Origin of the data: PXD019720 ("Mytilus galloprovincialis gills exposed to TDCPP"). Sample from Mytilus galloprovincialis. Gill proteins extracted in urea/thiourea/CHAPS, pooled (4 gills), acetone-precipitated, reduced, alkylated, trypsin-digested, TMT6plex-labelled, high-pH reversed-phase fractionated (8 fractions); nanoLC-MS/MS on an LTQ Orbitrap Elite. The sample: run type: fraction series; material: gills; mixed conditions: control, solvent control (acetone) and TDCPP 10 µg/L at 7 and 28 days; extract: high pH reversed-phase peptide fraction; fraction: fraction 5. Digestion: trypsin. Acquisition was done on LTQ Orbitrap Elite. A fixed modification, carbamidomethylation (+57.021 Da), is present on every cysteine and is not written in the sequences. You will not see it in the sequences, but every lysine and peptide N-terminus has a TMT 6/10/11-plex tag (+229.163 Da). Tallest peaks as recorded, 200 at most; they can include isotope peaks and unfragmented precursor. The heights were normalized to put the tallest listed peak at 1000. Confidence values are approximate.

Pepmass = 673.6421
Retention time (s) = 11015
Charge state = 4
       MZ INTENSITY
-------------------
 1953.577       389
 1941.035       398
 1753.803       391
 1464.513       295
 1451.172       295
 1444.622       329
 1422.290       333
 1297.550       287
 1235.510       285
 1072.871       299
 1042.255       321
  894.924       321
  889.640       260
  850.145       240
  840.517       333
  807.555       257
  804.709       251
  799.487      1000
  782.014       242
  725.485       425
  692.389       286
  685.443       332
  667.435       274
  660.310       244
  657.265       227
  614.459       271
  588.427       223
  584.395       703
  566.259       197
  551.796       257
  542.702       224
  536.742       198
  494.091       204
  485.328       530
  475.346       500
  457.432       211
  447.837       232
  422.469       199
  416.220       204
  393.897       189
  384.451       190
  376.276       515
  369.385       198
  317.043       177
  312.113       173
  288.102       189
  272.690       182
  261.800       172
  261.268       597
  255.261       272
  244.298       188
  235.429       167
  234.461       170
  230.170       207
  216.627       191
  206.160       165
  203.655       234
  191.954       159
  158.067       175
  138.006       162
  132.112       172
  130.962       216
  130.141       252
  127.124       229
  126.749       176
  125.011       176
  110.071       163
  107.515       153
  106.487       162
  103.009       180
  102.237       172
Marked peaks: 376.276 is y1 +K, 475.346 is y2 +V, 588.427 is y3 +L, 725.485 is y4 +H, 840.517 is y5 +D, 485.328 is b3 +ALA, 584.395 is b4 +V, 685.443 is b5 +T, 799.487 is b6 +N, 667.435 is b5-H2O, 110.071 is immonium H, 230.170 is cleaved tag, 127.124 is tag reporter, 130.141 is tag reporter
Peptide: ALAVTNINLAIANDEVDHLVK, fairly confident
Modified residues: only the fixed ones
Elemental formula: C114[13C]8H205N29[15N]2O36
Calculated mass: 2690.5373 Da
Precursor mass error: +0.8 ppm
Explained intensity: 30%
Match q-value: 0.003
Source protein: Ras GTPase-activating-like protein IQGAP1 (MGAL_10B071058, A0A8B6EJ05)
Location: 392-412
Precursor neutral mass: 2690.539 Da
Order not shown by the fragments: A1-A3, I7-V16